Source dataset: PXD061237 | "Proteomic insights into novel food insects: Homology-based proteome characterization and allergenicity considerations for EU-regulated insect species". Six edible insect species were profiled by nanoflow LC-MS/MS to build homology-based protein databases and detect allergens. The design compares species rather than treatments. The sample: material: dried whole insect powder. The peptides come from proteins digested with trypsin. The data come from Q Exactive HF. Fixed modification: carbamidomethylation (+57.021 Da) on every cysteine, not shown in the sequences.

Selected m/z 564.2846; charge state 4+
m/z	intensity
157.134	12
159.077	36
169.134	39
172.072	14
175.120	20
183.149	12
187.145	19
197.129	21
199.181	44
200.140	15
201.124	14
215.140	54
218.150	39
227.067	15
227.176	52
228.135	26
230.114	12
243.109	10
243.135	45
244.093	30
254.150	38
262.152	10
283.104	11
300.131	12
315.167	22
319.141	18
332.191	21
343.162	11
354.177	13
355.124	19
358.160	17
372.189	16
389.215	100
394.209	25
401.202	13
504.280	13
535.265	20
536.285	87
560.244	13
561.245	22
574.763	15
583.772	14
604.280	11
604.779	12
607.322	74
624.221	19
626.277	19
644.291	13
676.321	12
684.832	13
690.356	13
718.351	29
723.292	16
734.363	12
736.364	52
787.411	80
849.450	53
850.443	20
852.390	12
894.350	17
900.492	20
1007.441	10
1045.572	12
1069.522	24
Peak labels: no ion series assigned
Best match: no reliable match
Neutral mass: 2253.109 Da